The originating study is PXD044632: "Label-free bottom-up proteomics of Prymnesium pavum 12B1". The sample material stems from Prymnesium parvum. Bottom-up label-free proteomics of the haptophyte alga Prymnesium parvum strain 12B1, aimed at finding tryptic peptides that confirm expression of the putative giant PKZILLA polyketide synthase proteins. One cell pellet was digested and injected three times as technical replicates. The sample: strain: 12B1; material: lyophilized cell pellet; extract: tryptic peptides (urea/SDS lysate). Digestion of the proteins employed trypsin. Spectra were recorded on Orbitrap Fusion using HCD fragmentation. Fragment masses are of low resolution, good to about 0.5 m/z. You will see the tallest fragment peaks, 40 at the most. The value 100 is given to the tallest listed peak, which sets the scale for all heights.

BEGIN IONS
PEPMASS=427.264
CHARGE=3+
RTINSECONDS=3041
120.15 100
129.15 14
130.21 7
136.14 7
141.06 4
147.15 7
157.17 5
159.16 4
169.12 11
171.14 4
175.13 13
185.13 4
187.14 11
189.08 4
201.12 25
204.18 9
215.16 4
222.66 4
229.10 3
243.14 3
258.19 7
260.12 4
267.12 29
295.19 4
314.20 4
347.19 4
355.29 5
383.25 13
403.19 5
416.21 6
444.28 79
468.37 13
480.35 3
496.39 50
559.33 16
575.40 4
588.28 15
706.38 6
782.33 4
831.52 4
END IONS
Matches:
1) RLLIPVGGAGAQK (0.90)
Modified residues: none | Elemental formula: C57H102N18O15 | Monoisotopic mass: 1278.7772 Da | Matched intensity: 22% | Backbone bonds with an ion: 5 of 12 | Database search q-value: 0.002 | Source protein: Uncharacterized protein (AB1Y20_009044, A0AB34JZM0) | Protein positions: 349-361
Interpreted peaks:
129.15: a1 or y1-H2O
147.15: y1
355.29: a3
383.25: b3
403.19: y4
496.39: b4
575.40: b5-H2O
588.28: y7